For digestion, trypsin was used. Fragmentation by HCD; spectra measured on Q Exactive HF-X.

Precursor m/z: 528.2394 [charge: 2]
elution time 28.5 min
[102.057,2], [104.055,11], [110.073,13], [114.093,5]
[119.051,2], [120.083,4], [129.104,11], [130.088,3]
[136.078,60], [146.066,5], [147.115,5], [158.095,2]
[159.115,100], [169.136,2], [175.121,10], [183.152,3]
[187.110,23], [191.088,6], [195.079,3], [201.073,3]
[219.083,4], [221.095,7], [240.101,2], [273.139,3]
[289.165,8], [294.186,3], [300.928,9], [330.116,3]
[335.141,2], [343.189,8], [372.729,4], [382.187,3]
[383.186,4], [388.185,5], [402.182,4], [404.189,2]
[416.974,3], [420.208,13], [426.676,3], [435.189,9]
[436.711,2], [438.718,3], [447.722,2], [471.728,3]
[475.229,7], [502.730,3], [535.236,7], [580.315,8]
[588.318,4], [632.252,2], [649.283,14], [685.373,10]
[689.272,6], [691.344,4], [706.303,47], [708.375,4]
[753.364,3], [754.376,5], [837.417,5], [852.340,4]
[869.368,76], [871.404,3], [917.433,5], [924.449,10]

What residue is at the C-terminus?
The residue is arginine (R).

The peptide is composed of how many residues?
Residue count: 9.

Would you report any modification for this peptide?
Negative.

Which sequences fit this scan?
  SVYGNDMNR (99%)

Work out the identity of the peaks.
104.055: imm(M)
136.078: imm(Y)
158.095: y1-NH3
159.115: a2
175.121: y1
187.110: b2
221.095: int. YG
289.165: y2
335.141: int. YGN
420.208: y3
426.676: y7-NH3 2+
435.189: y7 2+
535.236: y4
632.252: y5-NH3
649.283: y5
689.272: y6-NH3
706.303: y6
852.340: y7-NH3
869.368: y7
Likely co-fragmented peptide: MSEQGTQFK, 2+, precursor 528.25. Ions: y1 147.115, b2 219.083, y2 294.186, y5 580.315, y6 708.375, y7 837.417, y8 924.449